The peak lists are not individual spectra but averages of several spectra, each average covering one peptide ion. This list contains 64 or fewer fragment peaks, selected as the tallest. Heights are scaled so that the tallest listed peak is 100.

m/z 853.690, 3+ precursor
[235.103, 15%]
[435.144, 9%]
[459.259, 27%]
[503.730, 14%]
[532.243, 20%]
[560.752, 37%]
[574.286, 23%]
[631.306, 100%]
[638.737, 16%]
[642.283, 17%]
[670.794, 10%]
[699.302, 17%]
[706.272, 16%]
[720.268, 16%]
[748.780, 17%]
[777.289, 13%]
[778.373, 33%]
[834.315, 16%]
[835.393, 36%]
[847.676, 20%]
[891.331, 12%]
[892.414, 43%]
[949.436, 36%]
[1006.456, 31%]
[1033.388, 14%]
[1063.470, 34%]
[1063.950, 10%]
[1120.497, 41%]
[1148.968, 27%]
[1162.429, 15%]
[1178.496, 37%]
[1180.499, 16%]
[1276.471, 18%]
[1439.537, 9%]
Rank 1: DFGDADAHGFEGGYGGGGGGFGDGGVAR
Certainty: 99%
Formula: C109H147N33O40; Calculated mass: 2558.0483 Da; Matched intensity: 90%; Backbone bonds with an ion: 16 of 27
Identified fragments:
| m/z | ion |
|---|---|
| 235.103 | a2 |
| 435.144 | b4 |
| 459.259 | y5 |
| 503.730 | y12^2 |
| 532.243 | y13^2 |
| 560.752 | y14^2 |
| 574.286 | y6 |
| 631.306 | y7 |
| 638.737 | b13^2 |
| 642.283 | y15^2 |
| 670.794 | y16^2 |
| 699.302 | y17^2 |
| 720.268 | b14^2 |
| 748.780 | b15^2 |
| 777.289 | b16^2 |
| 778.373 | y8 |
| 834.315 | b18^2 |
| 835.393 | y9 |
| 847.676 | parent-H2O^3 |
| 891.331 | b20^2 |
| 892.414 | y10 |
| 949.436 | y11 |
| 1006.456 | y12 |
| 1033.388 | b10 |
| 1063.470 | y13 |
| 1120.497 | y14 |
| 1148.968 | y26^2 |
| 1162.429 | b11 |
| 1276.471 | b13 |
| 1439.537 | b14 |

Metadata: This one is from Zea mays. Fragmentation type: CID.